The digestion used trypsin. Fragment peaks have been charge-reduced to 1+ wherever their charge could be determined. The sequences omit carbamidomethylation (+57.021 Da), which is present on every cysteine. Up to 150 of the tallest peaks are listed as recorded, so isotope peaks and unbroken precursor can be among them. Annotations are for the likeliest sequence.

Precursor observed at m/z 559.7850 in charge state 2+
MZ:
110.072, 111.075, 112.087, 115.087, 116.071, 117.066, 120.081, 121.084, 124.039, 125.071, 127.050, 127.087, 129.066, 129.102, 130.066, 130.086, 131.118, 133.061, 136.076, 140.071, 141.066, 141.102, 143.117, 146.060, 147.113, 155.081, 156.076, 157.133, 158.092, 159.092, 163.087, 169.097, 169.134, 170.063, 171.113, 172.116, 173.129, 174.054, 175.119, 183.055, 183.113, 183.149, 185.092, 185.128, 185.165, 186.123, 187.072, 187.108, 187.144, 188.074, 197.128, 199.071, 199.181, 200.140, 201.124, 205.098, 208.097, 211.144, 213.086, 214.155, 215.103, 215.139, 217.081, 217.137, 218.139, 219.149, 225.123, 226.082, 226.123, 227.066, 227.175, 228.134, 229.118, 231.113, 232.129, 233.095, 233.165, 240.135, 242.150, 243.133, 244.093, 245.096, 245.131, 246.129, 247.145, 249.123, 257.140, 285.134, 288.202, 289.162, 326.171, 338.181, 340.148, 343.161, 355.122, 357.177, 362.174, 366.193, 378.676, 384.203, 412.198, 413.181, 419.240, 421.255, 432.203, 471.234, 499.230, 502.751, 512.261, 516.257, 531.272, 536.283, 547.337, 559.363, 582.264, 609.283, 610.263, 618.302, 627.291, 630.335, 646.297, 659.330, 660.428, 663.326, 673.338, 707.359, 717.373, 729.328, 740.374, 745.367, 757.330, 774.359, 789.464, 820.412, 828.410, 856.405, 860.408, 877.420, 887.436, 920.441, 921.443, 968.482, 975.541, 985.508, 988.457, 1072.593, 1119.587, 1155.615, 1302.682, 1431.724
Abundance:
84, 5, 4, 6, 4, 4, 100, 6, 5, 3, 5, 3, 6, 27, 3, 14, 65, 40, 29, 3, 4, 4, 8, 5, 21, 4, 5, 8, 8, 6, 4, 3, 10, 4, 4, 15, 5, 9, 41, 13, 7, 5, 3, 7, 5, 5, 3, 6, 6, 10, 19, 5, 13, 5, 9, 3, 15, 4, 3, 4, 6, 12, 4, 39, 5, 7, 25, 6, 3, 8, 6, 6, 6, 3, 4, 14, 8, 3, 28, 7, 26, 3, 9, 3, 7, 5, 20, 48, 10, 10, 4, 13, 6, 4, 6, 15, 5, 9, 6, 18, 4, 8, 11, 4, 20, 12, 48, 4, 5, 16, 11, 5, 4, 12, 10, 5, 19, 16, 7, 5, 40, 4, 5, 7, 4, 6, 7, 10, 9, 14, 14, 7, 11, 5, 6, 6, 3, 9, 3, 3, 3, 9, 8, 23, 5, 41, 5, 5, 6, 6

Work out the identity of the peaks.
* 133.061 = y1 +N
* 232.129 = y2 +V
* 516.257 = y4 +HF
* 663.326 = y5 +F
* 877.420 = y7 +DV
* 242.150 = b2 +LQ
* 357.177 = b3 +D
* 740.374 = b6 +VFH
* 887.436 = b7 +F
* 215.103 = y2-NH3
* 362.174 = y3-NH3
* 499.230 = y4-NH3
* 646.297 = y5-NH3
* 745.367 = y6-NH3
* 988.457 = y8-NH3
* 225.123 = b2-NH3
* 340.148 = b3-NH3
* 214.155 = a2
* 343.161 = QDV internal
* 384.203 = VFH internal
* 432.203 = FHF internal
* 531.272 = VFHF internal
* 110.072 = H immonium
* 120.081 = F immonium
* 111.075 = H immonium isotope
* 121.084 = F immonium isotope

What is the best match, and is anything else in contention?
LQDVFHFVN, 0.99